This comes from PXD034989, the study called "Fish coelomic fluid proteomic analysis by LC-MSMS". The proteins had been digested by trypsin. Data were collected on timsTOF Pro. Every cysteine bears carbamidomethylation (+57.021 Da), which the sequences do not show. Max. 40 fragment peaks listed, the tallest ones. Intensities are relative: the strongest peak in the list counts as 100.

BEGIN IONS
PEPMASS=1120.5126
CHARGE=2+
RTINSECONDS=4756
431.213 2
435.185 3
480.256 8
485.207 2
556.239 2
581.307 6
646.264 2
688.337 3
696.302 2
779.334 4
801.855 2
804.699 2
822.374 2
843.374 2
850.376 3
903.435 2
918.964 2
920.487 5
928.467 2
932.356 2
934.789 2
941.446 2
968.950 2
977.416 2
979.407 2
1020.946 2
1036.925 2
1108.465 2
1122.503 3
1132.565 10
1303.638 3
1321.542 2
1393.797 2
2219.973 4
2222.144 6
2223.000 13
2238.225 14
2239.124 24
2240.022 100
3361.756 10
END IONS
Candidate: TTTMLCAASGNPDPEITWFK (confidence 0.90)
Modifications: only the fixed ones | Molecular formula: C98H150N24O32S2 | Theoretical neutral mass: 2239.0289 Da | Precursor error: -8.2 ppm | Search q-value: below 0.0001 | Measured neutral mass: 2239.011 Da
Marked peaks: 435.19 -> b4, 480.26 -> y3, 581.31 -> y4, 779.33 -> b7, 850.38 -> b8, 903.44 -> y16²⁺, 920.49 -> y7, 968.95 -> y17²⁺, 1108.47 -> b11, 1132.57 -> y9, 1303.64 -> y11, 2240.02 -> prec